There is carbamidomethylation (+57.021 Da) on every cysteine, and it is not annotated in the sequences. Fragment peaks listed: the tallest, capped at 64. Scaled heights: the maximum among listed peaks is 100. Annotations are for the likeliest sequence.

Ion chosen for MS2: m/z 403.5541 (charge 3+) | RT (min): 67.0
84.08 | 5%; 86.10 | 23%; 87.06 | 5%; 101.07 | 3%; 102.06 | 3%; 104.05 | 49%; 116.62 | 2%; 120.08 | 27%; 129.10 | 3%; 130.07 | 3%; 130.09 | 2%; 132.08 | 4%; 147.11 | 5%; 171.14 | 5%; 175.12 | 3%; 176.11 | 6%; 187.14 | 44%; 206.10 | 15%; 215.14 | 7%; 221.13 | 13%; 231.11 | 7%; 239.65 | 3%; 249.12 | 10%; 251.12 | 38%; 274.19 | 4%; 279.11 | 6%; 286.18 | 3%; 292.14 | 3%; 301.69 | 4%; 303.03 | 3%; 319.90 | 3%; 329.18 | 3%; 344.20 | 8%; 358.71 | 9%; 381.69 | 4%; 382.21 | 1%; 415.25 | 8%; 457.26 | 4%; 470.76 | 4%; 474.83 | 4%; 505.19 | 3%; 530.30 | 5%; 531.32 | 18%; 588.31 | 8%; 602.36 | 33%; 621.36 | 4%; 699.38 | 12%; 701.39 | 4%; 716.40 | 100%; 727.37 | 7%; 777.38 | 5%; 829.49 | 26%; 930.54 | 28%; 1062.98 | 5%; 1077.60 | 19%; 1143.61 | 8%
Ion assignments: y1 (147.11), y4 (531.32), y5 (602.36), y5²⁺ (301.69), y6 (716.40), y6²⁺ (358.71), y7 (829.49), y7²⁺ (415.25), y8 (930.54), y9 (1077.60), b2 (279.11), y1-H2O (129.10), y1-NH3 (130.09), y2-NH3 (286.18), y6-NH3 (699.38), y8-NH3²⁺ (457.26), y9-H2O²⁺ (530.30), a2 (251.12), int(TI-CO) (187.14), int(TI) (215.14), int(FT-CO) (221.13), int(FT-H2O) (231.11), int(FT) (249.12), int(TIN) (329.18), Imm-K-NH3 (84.08), Imm-L/I (86.10), Imm-N (87.06), Imm-E (102.06), Imm-M (104.05), Imm-F (120.08)
Top hit: MFTINAEVRK
How sure: very high, 99%
Formula: C53H89N15O15S; Mass error: +1.8 ppm; Backbone bonds with an ion: 7 of 9; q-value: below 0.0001; Measured neutral mass: 1207.640 Da; Order not fixed by the main ion series: E7-R9

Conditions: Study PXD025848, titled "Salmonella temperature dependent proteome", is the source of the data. Sample species: Salmonella enterica subsp. enterica serovar Typhimurium str. 14028S. Experimental condition: strain: 14028s (NCTC 12023); genotype: wild type; material: whole cell lysate; treatment: growth temperature 20 °C; medium: LB medium. Enzyme: trypsin. Tandem mass spectra were obtained on Q Exactive.